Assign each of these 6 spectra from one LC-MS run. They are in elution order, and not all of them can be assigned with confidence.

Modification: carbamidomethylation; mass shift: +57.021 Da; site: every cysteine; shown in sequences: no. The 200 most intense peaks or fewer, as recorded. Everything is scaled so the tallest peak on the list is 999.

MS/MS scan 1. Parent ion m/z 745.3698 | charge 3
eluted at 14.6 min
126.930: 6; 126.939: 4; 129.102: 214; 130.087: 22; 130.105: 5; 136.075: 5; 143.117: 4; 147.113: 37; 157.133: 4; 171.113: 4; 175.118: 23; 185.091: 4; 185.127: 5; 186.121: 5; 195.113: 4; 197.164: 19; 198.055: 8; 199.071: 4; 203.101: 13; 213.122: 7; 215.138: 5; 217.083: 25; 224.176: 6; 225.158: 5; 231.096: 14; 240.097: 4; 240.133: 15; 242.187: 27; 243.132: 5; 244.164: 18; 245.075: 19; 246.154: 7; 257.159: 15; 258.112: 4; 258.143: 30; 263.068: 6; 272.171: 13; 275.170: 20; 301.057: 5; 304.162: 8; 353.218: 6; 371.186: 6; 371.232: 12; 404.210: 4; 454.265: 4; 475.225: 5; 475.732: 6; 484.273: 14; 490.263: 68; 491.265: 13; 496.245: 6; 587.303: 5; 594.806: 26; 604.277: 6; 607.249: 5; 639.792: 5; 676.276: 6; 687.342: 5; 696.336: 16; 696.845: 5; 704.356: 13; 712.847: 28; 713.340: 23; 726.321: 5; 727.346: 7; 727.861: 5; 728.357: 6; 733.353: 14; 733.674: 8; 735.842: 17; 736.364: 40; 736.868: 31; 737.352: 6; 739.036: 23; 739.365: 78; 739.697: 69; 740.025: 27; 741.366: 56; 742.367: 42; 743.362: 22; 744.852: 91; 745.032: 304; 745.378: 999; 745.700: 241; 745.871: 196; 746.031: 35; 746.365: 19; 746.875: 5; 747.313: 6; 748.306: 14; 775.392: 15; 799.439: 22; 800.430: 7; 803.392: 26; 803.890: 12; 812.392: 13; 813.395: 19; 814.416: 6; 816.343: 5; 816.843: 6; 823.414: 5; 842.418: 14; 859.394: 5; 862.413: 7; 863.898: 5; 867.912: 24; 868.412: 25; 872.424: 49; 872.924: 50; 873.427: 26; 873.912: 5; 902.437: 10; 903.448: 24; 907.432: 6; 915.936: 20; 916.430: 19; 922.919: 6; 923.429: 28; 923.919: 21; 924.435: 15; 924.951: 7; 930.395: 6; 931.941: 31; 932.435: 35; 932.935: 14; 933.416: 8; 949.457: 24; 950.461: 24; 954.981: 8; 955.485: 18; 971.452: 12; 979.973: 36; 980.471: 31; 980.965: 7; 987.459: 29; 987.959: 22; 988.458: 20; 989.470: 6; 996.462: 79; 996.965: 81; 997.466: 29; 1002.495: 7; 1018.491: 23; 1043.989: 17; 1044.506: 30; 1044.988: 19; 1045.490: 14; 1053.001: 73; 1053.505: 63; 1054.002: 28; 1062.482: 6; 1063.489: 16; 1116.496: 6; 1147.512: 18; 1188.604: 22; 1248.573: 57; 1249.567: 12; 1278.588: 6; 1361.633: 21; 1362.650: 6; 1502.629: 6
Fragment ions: 745.03 (precursor+++), 129.10 (y1-H2O), 996.97 (y17++ M+1), 996.46 (y17++), 739.37 (precursor-NH3+++), 1053.00 (y18++), 739.70 (precursor-NH3+++ M+1), 490.26 (y4), 1053.51 (y18++ M+1), 872.92 (b15++ M+1), 872.42 (b15++), 147.11 (y1), 979.97 (b17++), 932.44 (y16++ M+1), 931.94 (y16++), 980.47 (b17++ M+1), 1044.51 (y18-NH3++), 258.14 (y2-NH3), 987.46 (y17-H2O++), 997.47 (y17++ M+2), 923.43 (y16-NH3++), 1054.00 (y18++ M+2), 242.19 (b2), 740.03 (precursor-NH3+++ M+2), 803.39 (y14++), 873.43 (b15++ M+2), 868.41 (y15++ M+1), 217.08 (int(SE)), 867.91 (y15++), 739.04 (precursor-H2O+++), 130.09 (y1-NH3), 987.96 (y17-H2O++ M+1), 988.46 (y17-H2O++ M+2), 915.94 (b16++), 275.17 (y2), 245.08 (int(ED)), 916.43 (b16++ M+1), 1043.99 (b18++), 696.34 (y12++), 257.16 (y2-H2O), 231.10 (int(ET)), 932.94 (y16++ M+2), 842.42 (b7), 203.10 (int(ET-CO)), 491.27 (y4 M+1), 971.45 (b17-NH3++), 371.23 (b3), 803.89 (y14++ M+1), 980.97 (b17++ M+2), 496.25 (y8++), 353.22 (b3-H2O), 737.35 (y13-NH3++), 224.18 (b2-H2O), 1278.59 (y11), 922.92 (y16-H2O++), 907.43 (b16-NH3++), 604.28 (y10++), 185.13 (int(LA)), 859.39 (y15-NH3++), 225.16 (b2-NH3), 863.90 (b15-NH3++), 215.14 (int(LE-CO)), 687.34 (y12-H2O++), 639.79 (y11++), 726.32 (b6-NH3), 130.11 (y1-H2O M+1), 243.13 (int(LE)), 186.12 (b3++), 199.07 (int(SE-H2O)), 157.13 (int(LA-CO))
Plausible peptides:
1. KLEQEDVLASERETDSQQK with an M+1 precursor	secure
Matched intensity: 44%; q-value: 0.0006; Stretches of unproven order: D6-V7, S10-E11, R12-D15

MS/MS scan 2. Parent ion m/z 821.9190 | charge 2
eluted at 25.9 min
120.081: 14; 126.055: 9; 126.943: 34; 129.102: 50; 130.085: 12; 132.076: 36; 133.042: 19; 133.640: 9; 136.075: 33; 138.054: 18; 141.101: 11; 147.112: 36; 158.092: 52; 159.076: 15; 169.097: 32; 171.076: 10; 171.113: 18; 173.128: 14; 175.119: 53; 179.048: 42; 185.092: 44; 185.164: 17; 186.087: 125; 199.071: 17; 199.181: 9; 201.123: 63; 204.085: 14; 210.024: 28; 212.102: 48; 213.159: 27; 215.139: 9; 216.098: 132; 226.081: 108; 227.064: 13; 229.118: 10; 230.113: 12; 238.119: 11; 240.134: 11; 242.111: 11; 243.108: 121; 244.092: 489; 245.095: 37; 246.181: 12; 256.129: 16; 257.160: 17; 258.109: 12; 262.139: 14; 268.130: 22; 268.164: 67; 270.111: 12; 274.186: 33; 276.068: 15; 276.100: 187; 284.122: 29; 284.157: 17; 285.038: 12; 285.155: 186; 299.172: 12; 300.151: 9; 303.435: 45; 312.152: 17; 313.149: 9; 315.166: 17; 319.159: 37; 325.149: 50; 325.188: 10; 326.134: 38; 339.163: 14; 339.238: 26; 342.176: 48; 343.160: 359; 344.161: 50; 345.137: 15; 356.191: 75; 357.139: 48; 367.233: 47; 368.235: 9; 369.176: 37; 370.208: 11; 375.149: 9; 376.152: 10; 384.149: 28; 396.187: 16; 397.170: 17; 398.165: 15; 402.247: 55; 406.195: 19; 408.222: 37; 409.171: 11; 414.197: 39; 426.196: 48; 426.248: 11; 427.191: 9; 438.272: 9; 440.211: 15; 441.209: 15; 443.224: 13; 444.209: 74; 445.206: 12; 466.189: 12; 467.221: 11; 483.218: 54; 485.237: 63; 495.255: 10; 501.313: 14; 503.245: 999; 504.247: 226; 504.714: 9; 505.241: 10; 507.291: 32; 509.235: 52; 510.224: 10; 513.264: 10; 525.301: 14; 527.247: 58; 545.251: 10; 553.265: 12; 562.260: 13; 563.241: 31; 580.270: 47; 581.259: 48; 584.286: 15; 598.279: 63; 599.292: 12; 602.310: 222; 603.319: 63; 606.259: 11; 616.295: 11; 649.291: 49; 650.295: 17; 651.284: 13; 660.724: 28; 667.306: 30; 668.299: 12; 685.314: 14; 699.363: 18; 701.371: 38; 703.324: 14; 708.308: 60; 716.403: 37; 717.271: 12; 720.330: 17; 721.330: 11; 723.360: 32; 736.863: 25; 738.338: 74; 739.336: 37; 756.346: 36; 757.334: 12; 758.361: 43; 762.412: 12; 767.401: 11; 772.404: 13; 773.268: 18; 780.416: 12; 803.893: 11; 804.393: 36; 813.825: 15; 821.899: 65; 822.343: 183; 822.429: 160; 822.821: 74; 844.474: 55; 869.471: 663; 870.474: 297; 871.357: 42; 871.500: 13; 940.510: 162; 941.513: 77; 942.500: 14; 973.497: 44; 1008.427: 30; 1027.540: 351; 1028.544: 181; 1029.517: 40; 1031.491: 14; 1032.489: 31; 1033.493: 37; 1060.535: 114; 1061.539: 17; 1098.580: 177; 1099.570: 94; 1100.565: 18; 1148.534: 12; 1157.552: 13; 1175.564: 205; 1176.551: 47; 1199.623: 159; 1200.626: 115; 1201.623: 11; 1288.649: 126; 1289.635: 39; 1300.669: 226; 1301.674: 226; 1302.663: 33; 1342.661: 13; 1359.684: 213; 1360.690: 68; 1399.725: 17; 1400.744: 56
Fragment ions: 503.25 (y5), 869.47 (y9), 244.09 (b2), 343.16 (b3), 1027.54 (y11), 870.47 (y9 M+1), 1301.67 (y14 M+1), 504.25 (y5 M+1), 1300.67 (y14), 602.31 (y6), 1028.54 (y11 M+1), 1098.58 (y12), 940.51 (y10), 1199.62 (y13), 216.10 (a2), 1200.63 (y13 M+1), 226.08 (b2-H2O), 941.51 (y10 M+1), 444.21 (b4), 268.16 (int(PAV)), 485.24 (y5-H2O), 201.12 (int(VT)), 598.28 (b6-H2O), 527.25 (b5-H2O), 325.15 (b3-H2O), 129.10 (y1-H2O), 344.16 (b3 M+1), 212.10 (int(ASA-H2O)), 426.20 (b4-H2O), 357.14 (int(PSGD)), 367.23 (int(PAVV)), 185.09 (int(PS)), 326.13 (b3-NH3), 319.16 (y3), 245.10 (b2 M+1), 147.11 (y1), 756.35 (b8-H2O), 169.10 (int(AP)), 406.20 (y4), 171.11 (int(AV)), 315.17 (a3), 284.16 (int(VPS)), 256.13 (int(SAP)), 159.08 (int(AS)), 262.14 (y2), 173.13 (int(VT-CO)), 703.32 (b7), 685.31 (b7-H2O), 227.06 (b2-NH3), 130.09 (y1-NH3), 230.11 (int(ASA)), 757.33 (b8-NH3), 238.12 (int(SAP-H2O)), 616.30 (b6), 1201.62 (y13 M+2), 242.11 (int(PSG)), 240.13 (int(APA)), 141.10 (int(AP-CO)), 545.25 (b5), 368.24 (int(PAVV) M+1)
Plausible peptides:
1. N(deam)QVTTASAPAVVPSGDK	favoured
2. NQ(deam)VTTASAPAVVPSGDK	outside chance

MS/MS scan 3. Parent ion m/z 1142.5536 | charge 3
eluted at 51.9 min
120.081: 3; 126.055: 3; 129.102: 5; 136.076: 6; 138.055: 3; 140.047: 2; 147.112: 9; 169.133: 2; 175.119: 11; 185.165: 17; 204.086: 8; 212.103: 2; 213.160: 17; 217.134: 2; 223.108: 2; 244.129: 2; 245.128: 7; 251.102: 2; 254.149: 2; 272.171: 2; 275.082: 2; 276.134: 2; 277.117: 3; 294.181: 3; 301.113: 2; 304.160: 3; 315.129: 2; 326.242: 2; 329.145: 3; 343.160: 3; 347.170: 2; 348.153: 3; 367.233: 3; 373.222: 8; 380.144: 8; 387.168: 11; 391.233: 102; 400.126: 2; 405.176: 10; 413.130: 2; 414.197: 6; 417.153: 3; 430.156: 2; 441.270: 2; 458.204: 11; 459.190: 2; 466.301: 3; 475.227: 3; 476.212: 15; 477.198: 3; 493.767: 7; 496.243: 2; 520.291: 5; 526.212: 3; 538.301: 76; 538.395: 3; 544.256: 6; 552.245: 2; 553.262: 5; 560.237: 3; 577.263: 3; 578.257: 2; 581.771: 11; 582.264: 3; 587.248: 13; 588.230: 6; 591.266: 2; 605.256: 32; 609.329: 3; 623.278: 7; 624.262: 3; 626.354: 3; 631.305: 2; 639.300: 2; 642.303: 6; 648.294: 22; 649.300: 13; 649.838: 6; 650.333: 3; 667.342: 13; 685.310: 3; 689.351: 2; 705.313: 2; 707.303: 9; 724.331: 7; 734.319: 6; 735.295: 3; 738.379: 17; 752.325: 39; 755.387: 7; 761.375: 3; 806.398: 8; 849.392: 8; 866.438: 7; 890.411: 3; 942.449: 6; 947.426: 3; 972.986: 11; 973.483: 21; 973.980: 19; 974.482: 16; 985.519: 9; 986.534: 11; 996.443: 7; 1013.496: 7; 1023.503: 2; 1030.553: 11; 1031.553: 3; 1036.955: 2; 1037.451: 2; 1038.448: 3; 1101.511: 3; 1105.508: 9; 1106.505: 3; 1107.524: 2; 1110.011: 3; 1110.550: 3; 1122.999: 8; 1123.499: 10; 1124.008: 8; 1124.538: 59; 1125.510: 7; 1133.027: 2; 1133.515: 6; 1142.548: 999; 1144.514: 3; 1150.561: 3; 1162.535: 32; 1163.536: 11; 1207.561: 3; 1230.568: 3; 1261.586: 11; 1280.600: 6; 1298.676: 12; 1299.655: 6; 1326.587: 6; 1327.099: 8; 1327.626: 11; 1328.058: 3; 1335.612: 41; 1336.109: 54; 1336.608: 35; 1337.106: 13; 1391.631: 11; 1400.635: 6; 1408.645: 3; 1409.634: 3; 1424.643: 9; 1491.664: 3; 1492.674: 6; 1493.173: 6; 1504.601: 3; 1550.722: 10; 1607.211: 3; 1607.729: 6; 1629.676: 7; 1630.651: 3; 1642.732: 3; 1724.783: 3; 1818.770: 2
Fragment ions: 1162.54 (y11), 185.17 (a2), 213.16 (b2), 175.12 (y1), 1261.59 (y12), 581.77 (y11++), 1391.63 (y26-NH3++), 1163.54 (y11 M+1), 1424.64 (y13), 1105.51 (y10), 373.22 (y3-NH3), 806.40 (y7), 1492.67 (y28++), 136.08 (imm. Y), 544.26 (y10-H2O++), 1493.17 (y28++ M+1), 553.26 (y10++), 1101.51 (y20++), 626.35 (b6), 1106.51 (y10 M+1), 1408.65 (b14-NH3), 609.33 (b6-NH3), 1144.51 (y11-H2O), 326.24 (b3), 441.27 (b4), 631.31 (y12++)
Plausible peptides:
1. VILDNADPNTIGSDYINANYVGPSDSEEASKR with an M+1 precursor	uncertain
2. VILDNADPN(deam)TIGSDYINANYVGPSDSEEASKR	outside chance
3. VILDNADPNTIGSDYIN(deam)ANYVGPSDSEEASKR	outside chance
From protein: protein-tyrosine-phosphatase (PTPN11, A0A2B4SC62); Protein's organism: Stylophora pistillata

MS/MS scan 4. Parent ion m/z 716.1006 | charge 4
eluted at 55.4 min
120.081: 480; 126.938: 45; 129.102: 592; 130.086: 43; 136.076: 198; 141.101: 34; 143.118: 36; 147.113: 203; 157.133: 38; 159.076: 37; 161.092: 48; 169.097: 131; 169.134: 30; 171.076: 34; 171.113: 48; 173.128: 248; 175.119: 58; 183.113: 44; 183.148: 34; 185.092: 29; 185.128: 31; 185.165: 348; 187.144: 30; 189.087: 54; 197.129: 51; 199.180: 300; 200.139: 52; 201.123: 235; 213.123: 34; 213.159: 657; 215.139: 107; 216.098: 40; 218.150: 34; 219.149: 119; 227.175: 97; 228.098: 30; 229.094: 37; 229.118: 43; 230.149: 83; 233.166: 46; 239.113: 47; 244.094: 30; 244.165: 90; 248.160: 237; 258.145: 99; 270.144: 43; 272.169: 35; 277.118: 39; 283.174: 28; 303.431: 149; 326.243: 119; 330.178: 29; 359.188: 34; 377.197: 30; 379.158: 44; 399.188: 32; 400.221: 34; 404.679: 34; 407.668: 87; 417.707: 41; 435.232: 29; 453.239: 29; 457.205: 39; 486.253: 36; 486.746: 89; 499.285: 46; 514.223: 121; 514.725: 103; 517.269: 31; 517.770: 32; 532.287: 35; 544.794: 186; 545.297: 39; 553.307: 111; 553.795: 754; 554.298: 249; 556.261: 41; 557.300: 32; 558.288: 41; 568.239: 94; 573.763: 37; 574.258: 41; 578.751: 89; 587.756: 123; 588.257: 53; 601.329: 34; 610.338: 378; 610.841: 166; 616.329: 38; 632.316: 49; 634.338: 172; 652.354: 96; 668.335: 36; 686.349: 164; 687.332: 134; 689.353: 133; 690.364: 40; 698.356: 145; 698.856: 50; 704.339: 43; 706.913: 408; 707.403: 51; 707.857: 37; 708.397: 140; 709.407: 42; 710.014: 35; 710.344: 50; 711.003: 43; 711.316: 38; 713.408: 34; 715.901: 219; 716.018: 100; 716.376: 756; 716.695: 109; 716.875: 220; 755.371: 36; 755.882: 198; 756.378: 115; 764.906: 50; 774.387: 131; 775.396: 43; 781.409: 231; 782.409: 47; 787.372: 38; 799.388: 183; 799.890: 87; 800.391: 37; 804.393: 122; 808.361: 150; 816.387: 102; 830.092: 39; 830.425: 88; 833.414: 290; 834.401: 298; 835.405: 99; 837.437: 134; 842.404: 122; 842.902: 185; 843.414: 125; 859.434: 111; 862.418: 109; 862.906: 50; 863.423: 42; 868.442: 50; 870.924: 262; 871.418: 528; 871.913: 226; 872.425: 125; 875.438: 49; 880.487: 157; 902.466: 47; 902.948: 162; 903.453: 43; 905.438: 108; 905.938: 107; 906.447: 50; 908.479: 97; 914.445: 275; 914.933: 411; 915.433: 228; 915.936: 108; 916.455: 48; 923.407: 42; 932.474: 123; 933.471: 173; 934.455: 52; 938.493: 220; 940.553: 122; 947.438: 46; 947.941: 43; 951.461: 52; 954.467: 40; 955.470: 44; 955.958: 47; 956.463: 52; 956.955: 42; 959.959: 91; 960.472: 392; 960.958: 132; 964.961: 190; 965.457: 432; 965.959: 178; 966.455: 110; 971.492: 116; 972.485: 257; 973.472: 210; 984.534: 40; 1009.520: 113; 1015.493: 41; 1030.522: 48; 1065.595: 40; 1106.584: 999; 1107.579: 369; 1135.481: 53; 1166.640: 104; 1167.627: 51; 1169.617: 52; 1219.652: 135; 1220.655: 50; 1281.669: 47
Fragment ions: 129.10 (y1-H2O), 871.42 (y17++), 120.08 (imm. F), 965.46 (y19++), 914.93 (y18++), 834.40 (y16-NH3++), 833.41 (b7), 248.16 (y2), 781.41 (y7), 915.43 (y18++ M+1), 871.91 (y17++ M+1), 147.11 (y1), 755.88 (y14++), 842.90 (y16++), 799.39 (y15++), 965.96 (y19++ M+1), 634.34 (y6), 686.35 (b6), 880.49 (y8), 698.36 (y13++), 689.35 (y13-H2O++), 932.47 (b8), 756.38 (y14++ M+1), 966.46 (y19++ M+2), 862.42 (y17-H2O++), 915.94 (y18++ M+2), 1166.64 (y11), 816.39 (b7-NH3), 258.15 (int(GSL)), 799.89 (y15++ M+1), 230.15 (b2), 698.86 (y13++ M+1), 862.91 (y17-NH3++), 782.41 (y7 M+1), 1281.67 (y12), 130.09 (y1-NH3), 1065.60 (y10), 954.47 (precursor+++), 457.21 (int(NNVE)), 616.33 (y6-H2O), 800.39 (y15++ M+2), 668.34 (b6-H2O), 213.12 (b2-NH3), 359.19 (y3-H2O), 557.30 (b5), 517.77 (b9++ M+1), 517.27 (b9++), 377.20 (y3)
Plausible peptides:
1. TKNNVEFVTSGSSN(deam)NDTGKVFGSLETK	probable
2. TKNNVEFVTSGSSNN(deam)DTGKVFGSLETK	outside chance
Precursor mass error: +0.2 ppm; Matched intensity: 30%; Stretches of unproven order: T1-K2, N3-V5, G18-K19, G22-L24

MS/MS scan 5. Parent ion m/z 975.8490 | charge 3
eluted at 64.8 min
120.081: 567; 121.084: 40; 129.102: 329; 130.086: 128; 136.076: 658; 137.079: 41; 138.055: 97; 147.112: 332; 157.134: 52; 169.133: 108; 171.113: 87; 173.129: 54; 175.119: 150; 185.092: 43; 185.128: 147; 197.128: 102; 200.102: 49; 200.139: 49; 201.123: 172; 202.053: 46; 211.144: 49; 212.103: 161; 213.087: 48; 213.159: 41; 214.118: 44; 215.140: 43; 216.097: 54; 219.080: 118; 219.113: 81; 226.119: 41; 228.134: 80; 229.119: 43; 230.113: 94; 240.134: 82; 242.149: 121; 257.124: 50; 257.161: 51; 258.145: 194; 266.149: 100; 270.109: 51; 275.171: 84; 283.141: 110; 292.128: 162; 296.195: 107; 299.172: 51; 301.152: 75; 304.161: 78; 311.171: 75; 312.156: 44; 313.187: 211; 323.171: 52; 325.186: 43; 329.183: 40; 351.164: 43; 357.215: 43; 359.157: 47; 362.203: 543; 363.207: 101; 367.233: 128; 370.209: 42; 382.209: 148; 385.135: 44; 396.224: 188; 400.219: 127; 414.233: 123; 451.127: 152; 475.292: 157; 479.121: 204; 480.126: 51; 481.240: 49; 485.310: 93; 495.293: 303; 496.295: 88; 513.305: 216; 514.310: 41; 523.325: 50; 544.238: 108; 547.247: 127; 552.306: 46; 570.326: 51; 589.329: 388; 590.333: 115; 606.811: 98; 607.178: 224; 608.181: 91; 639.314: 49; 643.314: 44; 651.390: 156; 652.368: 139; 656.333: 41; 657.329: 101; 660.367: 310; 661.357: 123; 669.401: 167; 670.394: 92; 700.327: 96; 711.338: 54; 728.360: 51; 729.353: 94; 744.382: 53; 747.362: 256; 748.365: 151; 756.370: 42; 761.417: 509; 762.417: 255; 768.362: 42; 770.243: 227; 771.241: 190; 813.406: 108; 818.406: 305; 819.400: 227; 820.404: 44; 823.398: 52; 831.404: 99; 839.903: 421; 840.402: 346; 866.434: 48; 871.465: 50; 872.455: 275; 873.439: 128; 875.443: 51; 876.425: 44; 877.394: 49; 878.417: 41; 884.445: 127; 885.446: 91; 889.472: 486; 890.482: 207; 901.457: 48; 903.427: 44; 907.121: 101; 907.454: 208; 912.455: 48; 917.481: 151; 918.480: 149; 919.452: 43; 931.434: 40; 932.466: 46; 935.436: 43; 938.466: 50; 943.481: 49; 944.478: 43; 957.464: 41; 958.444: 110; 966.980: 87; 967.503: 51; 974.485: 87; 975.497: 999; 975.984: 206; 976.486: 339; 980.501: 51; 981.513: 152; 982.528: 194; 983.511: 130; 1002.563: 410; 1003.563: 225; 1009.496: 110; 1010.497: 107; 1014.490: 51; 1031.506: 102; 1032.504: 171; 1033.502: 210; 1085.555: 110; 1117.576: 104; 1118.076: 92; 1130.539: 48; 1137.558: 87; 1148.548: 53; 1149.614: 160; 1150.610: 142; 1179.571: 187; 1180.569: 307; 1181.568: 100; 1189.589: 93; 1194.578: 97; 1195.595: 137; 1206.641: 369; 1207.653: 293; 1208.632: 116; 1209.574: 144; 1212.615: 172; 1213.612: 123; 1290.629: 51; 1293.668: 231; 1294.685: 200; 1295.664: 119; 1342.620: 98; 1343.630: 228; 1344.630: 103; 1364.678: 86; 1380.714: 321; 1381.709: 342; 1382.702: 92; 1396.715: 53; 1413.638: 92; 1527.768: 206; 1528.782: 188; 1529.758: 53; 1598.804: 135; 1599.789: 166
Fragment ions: 120.08 (imm. F), 362.20 (y3), 761.42 (y7), 889.47 (y8), 1002.56 (y9), 589.33 (y5), 1206.64 (y11), 1381.71 (y13 M+1), 147.11 (y1), 129.10 (y1-H2O), 1380.71 (y13), 660.37 (y6), 495.29 (b5-H2O), 1207.65 (y11 M+1), 872.46 (y8-NH3), 762.42 (y7 M+1), 1293.67 (y12), 1003.56 (y9 M+1), 513.31 (b5), 313.19 (b3), 890.48 (y8 M+1), 1527.77 (y14), 258.15 (y2-NH3), 1528.78 (y14 M+1), 396.22 (b4-H2O), 201.12 (int(TV)), 1212.62 (b12), 669.40 (b7), 292.13 (int(SGF)), 212.10 (int(QT-H2O)), 1149.61 (y10), 475.29 (y4), 651.39 (b7-H2O), 185.13 (b2), 1150.61 (y10 M+1), 652.37 (b7-NH3), 1195.60 (b12-NH3), 1598.80 (y15), 130.09 (y1-NH3), 400.22 (int(AQTV)), 414.23 (b4), 1213.61 (b12 M+1), 242.15 (int(LQ)), 590.33 (y5 M+1), 283.14 (int(AQT-H2O)), 363.21 (y3 M+1), 230.11 (int(QT)), 485.31 (a5), 1382.70 (y13 M+2), 496.30 (b5-H2O M+1), 171.11 (int(GL)), 275.17 (y2), 219.11 (int(AF)), 228.13 (int(NL)), 311.17 (int(QTV-H2O)), 301.15 (int(AQT)), 173.13 (int(TV-CO)), 216.10 (int(SQ)), 1396.72 (b14), 744.38 (y7-NH3), 157.13 (a2), 570.33 (b6), 257.16 (y2-H2O), 299.17 (int(QGL)), 257.12 (int(QQ)), 871.47 (y8-H2O), 200.10 (int(AQ)), 200.14 (int(NL-CO)), 359.16 (int(TEQ)), 552.31 (b6-H2O), 357.22 (int(TVGV)), 370.21 (int(QGLA)), 514.31 (b5 M+1), 329.18 (int(QTV)), 121.08 (imm. F M+1)
Plausible peptides:
1. IAQTVGVTEQQGLAFSSGFLQTANLSQK with an M+2 precursor	secure
Matched intensity: 46%; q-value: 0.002; Stretches of unproven order: I1-A2, T8-G12

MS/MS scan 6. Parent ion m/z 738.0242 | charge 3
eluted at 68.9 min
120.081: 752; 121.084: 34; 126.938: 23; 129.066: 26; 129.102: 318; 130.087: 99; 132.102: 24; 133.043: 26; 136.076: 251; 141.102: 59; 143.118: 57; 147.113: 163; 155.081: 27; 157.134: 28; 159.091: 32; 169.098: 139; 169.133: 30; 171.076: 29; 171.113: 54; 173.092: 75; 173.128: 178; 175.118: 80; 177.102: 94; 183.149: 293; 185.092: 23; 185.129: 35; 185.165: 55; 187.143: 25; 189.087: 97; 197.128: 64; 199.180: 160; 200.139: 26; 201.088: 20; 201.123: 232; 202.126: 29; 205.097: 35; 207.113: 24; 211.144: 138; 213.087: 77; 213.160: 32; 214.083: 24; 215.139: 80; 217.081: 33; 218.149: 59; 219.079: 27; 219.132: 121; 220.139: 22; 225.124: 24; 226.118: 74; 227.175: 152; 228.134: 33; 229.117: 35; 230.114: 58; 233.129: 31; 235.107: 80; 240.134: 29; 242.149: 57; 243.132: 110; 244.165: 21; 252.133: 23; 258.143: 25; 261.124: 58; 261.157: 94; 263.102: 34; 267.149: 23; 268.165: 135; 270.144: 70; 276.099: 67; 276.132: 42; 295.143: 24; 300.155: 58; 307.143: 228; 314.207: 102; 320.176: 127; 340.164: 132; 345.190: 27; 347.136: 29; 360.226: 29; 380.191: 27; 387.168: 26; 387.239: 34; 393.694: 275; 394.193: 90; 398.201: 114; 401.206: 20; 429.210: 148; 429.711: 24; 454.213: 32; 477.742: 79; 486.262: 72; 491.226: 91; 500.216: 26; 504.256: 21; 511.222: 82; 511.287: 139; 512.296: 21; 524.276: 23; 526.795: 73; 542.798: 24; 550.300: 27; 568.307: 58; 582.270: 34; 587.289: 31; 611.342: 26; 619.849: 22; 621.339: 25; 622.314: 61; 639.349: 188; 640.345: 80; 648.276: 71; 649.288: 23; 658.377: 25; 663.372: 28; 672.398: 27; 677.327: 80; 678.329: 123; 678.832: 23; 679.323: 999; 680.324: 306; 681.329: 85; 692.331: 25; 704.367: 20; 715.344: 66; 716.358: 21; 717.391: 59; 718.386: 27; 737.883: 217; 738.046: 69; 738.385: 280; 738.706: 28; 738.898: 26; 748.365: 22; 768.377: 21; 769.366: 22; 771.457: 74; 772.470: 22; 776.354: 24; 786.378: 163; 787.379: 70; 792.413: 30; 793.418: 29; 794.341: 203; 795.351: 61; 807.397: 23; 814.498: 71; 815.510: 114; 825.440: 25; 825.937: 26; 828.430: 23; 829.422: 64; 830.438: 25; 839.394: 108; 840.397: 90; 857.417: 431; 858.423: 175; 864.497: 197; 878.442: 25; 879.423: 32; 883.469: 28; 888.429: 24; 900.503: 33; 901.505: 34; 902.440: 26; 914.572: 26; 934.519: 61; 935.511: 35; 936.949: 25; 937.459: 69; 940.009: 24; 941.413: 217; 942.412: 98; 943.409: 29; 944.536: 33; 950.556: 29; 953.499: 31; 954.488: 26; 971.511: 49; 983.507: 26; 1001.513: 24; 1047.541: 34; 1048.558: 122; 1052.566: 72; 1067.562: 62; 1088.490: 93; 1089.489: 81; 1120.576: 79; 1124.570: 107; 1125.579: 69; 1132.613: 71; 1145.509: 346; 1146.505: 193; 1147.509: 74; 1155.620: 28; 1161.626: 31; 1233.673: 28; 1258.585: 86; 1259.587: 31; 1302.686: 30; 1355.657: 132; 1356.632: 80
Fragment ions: 679.32 (y6), 120.08 (imm. F), 857.42 (b9), 1145.51 (y10), 129.10 (y1-H2O), 680.32 (y6 M+1), 183.15 (int(PL-CO)), 307.14 (y2), 941.41 (y8), 794.34 (y7), 1146.51 (y10 M+1), 639.35 (b7), 858.42 (b9 M+1), 147.11 (y1), 786.38 (b8), 511.29 (b5), 169.10 (b2), 211.14 (int(PL)), 268.17 (int(PLG)), 1355.66 (y12), 340.16 (y6++), 678.33 (y12++), 398.20 (b4), 839.39 (b9-H2O), 1124.57 (b12), 130.09 (y1-NH3), 942.41 (y8 M+1), 177.10 (int(GF-CO)), 1088.49 (y9), 840.40 (b9-H2O M+1), 1258.59 (y11), 681.33 (y6 M+2), 1089.49 (y9 M+1), 677.33 (int(PLGFFD)), 235.11 (int(FD-CO)), 213.09 (int(DP)), 173.09 (int(AT)), 1147.51 (y10 M+2), 226.12 (int(PAG)), 787.38 (b8 M+1), 270.14 (b3), 1125.58 (b12 M+1), 937.46 (b10-NH3), 276.10 (int(GAM(ox))), 829.42 (a9), 1067.56 (b11), 622.31 (b7-NH3), 795.35 (y7 M+1), 141.10 (a2), 230.11 (int(TQ)), 568.31 (b6), 242.15 (a3), 143.12 (int(IG-CO)), 171.11 (int(IG)), 276.13 (int(AGF)), 205.10 (int(GF)), 121.08 (imm. F M+1), 263.10 (int(FD)), 582.27 (y5), 454.21 (y3), 1259.59 (y11 M+1), 347.14 (int(GAM(ox)A)), 793.42 (b9-CH4SO), 943.41 (y8 M+2), 219.08 (int(AM(ox))), 155.08 (int(AT-H2O)), 550.30 (b6-H2O), 380.19 (b4-H2O), 133.04 (imm. C(cam)), 954.49 (b10), 129.07 (int(GA)), 387.17 (int(AM(ox)AP)), 621.34 (b7-H2O), 776.35 (y7-H2O), 295.14 (int(FF)), 185.09 (int(DP-CO)), 252.13 (b3-H2O), 267.15 (int(FF-CO)), 678.83 (y12++ M+1), 769.37 (b8-NH3), 768.38 (b8-H2O)
Plausible peptides:
1. PATQIGAM(ox)APLGFFDPAGFCK	secure
Precursor mass error: +0.7 ppm; Matched intensity: 57%; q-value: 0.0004; Specificity: one end was not made by the enzyme; Stretches of unproven order: P1-A2, A17-G18

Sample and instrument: Enzyme used for proteolysis: trypsin. The experiment used HCD for fragmentation.